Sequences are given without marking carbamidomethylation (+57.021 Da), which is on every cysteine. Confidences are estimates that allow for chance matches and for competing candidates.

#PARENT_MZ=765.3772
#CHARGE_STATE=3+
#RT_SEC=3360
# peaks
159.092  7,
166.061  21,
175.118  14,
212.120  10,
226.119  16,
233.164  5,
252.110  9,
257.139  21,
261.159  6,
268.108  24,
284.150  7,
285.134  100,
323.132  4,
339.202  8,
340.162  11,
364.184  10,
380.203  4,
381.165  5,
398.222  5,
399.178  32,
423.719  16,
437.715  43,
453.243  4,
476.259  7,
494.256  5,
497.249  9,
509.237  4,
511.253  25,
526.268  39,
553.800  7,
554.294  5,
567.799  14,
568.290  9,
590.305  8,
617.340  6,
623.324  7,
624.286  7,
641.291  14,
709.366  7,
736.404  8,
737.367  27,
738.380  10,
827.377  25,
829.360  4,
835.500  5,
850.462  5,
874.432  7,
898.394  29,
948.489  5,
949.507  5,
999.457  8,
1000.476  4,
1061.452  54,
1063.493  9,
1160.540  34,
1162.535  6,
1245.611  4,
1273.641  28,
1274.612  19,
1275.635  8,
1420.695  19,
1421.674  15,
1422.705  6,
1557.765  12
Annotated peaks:
- W immonium, 159.09
- y1, 175.12
- internal PQ, 226.12
- internal FL-CO, 233.16
- internal HN, 252.11
- a2, 257.14
- internal FL, 261.16
- b2, 285.13
- internal PQI, 339.20
- internal NPQ, 340.16
- b3-H2O, 381.17
- internal IHF, 398.22
- b3, 399.18
- b7++, 437.72
- internal NPQI, 453.24
- internal PQIH, 476.26
- y4-NH3, 509.24
- b8++, 511.25
- y4, 526.27
- b9++, 567.80
- b10++, 617.34
- b5, 624.29
- y5, 641.29
- b6, 737.37
- y6, 827.38
- b7, 874.43
- y7, 898.39
- y15++, 948.49
- y8, 1061.45
- y9, 1160.54
- y10, 1273.64
- y11, 1420.70
- y12, 1557.77
Call: FHNPQIHFLVYAWDSTYR (0.99)
Mods: none
Chemical formula: C110H148N28O27
Monoisotopic mass: 2293.1069 Da
Precursor neutral mass: 2293.110 Da
Residues the ladder does not order: F1-H2, P4-Q5, S15-Y17

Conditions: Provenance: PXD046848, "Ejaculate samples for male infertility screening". The material is from Homo sapiens. Ejaculate split; centrifugation separated seminal plasma and PBS-washed spermatozoa. SDS lysis, 1D-gel concentration, in-gel trypsin digestion. Nano-LC (Ultimate 3000) on a Q Exactive HF Orbitrap, label-free shotgun. Conditions of this sample: material: seminal plasma; clinical group: healthy normozoospermic fertile. Digestion of the proteins employed trypsin. Mass spectrometer: Q Exactive HF.